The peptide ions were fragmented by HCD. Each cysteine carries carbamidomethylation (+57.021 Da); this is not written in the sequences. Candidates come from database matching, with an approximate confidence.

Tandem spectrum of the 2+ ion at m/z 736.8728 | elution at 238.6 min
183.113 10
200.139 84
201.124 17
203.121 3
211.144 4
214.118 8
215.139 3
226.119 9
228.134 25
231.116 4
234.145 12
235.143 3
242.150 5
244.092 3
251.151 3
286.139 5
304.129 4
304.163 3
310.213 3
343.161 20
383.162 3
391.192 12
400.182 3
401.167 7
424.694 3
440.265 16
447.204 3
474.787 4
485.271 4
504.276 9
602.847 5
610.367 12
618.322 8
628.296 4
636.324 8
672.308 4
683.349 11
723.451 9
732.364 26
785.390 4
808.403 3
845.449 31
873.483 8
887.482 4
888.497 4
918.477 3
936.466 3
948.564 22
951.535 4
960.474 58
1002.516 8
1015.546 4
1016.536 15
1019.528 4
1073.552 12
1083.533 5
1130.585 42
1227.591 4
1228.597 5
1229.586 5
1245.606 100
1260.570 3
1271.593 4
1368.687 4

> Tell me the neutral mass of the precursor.
M = (m/z − 1.00728) × 2 = 1471.731 Da.

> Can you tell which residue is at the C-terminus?
Arginine, i.e. R.

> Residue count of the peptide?
13 residues in total.

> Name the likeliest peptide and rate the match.
#1 NIDGLDLNNLSER, high, 99%

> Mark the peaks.
183.113 is internal LS-18 | 200.139 is a2 | 201.124 is internal LS | 228.134 is b2 | 286.139 is internal IDG | 304.163 is y2 | 343.161 is b3 | 383.162 is b4-17 | 391.192 is y3 | 400.182 is b4 | 401.167 is internal DGLD | 504.276 is y4 | 618.322 is y5 | 628.296 is b6 | 732.364 is y6 | 845.449 is y7 | 960.474 is y8 | 1073.552 is y9 | 1130.585 is y10 | 1227.591 is y11-18 | 1228.597 is y11-17 | 1245.606 is y11

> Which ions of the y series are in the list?
y2, y3, y4, y5, y6, y7, y8, y9, y10 and y11.

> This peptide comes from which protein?
Tyrosyl-DNA phosphodiesterase 2 (TDP2, O95551), residues 120 to 132.

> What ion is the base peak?
It is y11 at m/z 1245.606: the last 11 residues (DGLDLNNLSER), charge 1+.

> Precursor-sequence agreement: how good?
The mass error is +3.0 ppm, as the calculated m/z is 736.8706.